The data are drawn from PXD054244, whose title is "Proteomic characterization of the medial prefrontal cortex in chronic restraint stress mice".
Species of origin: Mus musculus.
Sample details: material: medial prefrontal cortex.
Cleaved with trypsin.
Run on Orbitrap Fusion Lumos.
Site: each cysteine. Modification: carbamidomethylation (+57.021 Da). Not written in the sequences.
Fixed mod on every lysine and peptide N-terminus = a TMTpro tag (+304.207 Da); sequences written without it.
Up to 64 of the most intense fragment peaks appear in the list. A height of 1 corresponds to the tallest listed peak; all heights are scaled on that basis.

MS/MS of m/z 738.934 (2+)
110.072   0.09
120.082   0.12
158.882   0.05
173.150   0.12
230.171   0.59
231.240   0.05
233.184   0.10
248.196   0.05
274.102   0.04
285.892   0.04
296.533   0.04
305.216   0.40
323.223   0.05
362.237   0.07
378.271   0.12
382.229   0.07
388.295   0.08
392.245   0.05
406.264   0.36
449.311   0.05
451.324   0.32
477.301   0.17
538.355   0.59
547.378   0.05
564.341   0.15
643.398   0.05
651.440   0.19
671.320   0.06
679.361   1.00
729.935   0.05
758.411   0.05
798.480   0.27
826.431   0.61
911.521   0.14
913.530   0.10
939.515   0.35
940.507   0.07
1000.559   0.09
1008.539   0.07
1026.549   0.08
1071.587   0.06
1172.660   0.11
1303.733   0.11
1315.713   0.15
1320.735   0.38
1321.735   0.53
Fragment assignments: y1 +K = 451.32, y2 +S = 538.36, y3 +I = 651.44, y5 +DF = 913.53, y6 +S = 1000.56, b1 +T = 406.26, b2 +A = 477.30, b4 +SD = 679.36, b5 +F = 826.43, b6 +I = 939.52, b7 +S = 1026.55, b7-H2O = 1008.54, a1 = 378.27, a2 = 449.31, a6 = 911.52, parent-H2O++ = 729.94, ASD internal = 274.10, Imm-F = 120.08, tag ion = 305.22
Candidate peptides:
#1 TASDFISK, firm
PTMs: only the fixed ones | Elemental formula: C54[13C]14H111N11[15N]4O20 | Calculated monoisotopic mass: 1475.8481 Da | Bonds covered: 7 of 7 | Neutral mass: 1475.853 Da